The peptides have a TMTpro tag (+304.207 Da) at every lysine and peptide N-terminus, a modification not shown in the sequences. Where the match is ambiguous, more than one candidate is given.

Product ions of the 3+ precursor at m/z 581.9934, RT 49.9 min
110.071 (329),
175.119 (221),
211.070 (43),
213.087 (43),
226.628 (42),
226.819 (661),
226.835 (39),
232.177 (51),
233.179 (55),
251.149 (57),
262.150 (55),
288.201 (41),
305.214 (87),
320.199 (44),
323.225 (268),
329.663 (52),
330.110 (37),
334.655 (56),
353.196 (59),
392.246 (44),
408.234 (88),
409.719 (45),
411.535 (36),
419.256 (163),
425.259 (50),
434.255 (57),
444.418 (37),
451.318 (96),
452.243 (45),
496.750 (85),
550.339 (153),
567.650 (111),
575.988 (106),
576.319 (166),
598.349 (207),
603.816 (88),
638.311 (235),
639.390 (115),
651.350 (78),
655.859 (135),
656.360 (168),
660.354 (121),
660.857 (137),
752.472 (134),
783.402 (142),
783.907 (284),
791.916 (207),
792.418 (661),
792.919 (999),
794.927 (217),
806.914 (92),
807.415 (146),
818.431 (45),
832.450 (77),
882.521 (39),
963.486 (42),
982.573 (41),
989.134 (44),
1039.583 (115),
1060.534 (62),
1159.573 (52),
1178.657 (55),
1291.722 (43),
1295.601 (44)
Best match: EDRGTEITLHLR (confidence 99%)
Calculated monoisotopic mass: 1742.9600 Da
Mass error: -0.9 ppm
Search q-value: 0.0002
Assigned peaks: 175.119 = y(1), 288.201 = y(2), 425.259 = y(3), 639.390 = y(5), 320.199 = y(5)++, 752.472 = y(6), 982.573 = y(8), 1039.583 = y(9), 598.349 = y(10)++, 655.859 = y(11)++, 434.255 = b(1), 353.196 = b(3)++, 496.750 = b(6)++, 603.816 = b(8)++, 660.354 = b(9)++, 408.234 = y(3)-NH3, 1178.657 = y(10)-NH3, 651.350 = b(9)-H2O++, 575.988 = precursor-H2O+++, 576.319 = precursor-NH3+++, 110.071 = imm. H, 305.214 = whole tag, 656.360 = y(11)++ isotope, 660.857 = b(9)++ isotope

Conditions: The protease here was trypsin. MS instrument: Orbitrap Fusion Lumos.